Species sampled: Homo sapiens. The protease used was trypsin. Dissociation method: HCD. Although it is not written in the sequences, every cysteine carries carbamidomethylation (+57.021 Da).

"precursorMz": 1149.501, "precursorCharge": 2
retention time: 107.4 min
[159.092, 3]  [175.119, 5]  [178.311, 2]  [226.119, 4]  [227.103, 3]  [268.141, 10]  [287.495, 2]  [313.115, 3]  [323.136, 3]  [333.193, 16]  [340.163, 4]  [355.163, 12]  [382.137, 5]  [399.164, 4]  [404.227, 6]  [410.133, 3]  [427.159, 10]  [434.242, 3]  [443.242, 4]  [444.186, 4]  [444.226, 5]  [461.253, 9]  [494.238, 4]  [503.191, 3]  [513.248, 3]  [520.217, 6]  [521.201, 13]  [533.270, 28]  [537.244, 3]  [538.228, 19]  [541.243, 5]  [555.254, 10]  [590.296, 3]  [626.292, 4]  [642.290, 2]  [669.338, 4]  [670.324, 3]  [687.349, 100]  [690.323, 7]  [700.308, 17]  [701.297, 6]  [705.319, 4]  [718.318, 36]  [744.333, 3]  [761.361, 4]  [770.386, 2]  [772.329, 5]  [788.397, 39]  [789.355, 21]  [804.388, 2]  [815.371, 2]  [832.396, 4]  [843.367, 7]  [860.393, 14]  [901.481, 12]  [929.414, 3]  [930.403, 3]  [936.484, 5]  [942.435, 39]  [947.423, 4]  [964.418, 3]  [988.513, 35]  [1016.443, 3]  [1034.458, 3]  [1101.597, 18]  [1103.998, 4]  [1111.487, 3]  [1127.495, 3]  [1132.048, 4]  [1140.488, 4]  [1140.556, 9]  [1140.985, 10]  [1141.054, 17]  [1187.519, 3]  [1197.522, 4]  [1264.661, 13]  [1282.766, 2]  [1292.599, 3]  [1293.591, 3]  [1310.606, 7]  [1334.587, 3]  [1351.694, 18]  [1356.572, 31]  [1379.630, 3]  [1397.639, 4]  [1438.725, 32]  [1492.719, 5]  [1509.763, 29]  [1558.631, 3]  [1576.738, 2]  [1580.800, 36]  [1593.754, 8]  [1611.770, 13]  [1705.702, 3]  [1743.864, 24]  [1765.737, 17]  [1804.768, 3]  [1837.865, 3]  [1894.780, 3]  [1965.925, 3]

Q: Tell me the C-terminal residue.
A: Residue: arginine (R).

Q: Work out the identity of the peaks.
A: 175.119: y_1 +R, 404.227: y_3 +TQ, 533.270: y_4 +E, 705.319: y_6 +GD, 804.388: y_7 +V, 964.418: y_8 +C, 1111.487: y_9 +F, 1356.572: y_11 +NM, 1558.631: y_13 +SD, 1705.702: y_14 +F, 1804.768: y_15 +V, 268.141: b_2 +[Gln->pyro-Glu]-QR, 494.238: b_4 +PE, 942.435: b_8, 1187.519: b_10 +NM, 1334.587: b_11 +F, 1765.737: b_15, 1894.780: b_16 +E, 1140.488: p-H2O²⁺, 1140.985: p-NH3²⁺

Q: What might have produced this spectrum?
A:
  [Gln->pyro-Glu]-QRPEVFSDNMFCVGDETQR | 0.99

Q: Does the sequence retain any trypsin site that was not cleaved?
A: The peptide contains none.

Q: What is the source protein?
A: Complement C1r subcomponent-like protein (C1RL, Q9NZP8), residues 410 to 428.